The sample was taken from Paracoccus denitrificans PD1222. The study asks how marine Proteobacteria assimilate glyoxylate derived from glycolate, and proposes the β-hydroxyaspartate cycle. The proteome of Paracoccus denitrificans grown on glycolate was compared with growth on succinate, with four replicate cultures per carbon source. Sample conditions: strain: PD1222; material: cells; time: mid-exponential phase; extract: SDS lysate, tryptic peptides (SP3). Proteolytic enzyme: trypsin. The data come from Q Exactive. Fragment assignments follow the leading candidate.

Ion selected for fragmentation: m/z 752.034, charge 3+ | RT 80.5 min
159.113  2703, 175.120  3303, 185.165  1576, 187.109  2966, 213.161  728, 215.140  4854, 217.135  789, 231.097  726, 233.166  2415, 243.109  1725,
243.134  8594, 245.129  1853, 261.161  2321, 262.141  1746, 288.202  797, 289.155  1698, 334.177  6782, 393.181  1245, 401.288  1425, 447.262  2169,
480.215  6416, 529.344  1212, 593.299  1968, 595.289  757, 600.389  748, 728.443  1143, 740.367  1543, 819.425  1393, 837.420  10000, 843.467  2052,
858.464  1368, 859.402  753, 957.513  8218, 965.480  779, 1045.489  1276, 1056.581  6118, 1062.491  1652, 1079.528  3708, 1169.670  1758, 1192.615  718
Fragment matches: 262.141 -> y(2) +DK, 393.181 -> y(3) +M, 480.215 -> y(4) +S, 593.299 -> y(5) +I, 740.367 -> y(6) +F, 837.420 -> y(7) +P, 965.480 -> y(8) +Q, 1079.528 -> y(9) +N, 1192.615 -> y(10) +I, 243.134 -> b(2) +IE, 1062.491 -> b(10), 215.140 -> a(2), 217.135 -> int(PF-CO), 231.097 -> int(TE), 233.166 -> int(FI-CO), 243.109 -> int(NQ), 245.129 -> int(PF), 261.161 -> int(FI)
Top candidate: IELSSSSQTEINQPFISMDK - 99%
Modifications: none
Formula: C96H156N24O36S
Theoretical neutral mass: 2253.0835 Da
Explained intensity: 51%
Backbone bonds with an ion: 10 of 19
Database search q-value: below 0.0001
Source protein: Chaperone protein DnaK (dnaK, A1B4E9)
Residues: 265-284
Taxon: Paracoccus denitrificans
Measured neutral mass: 2253.080 Da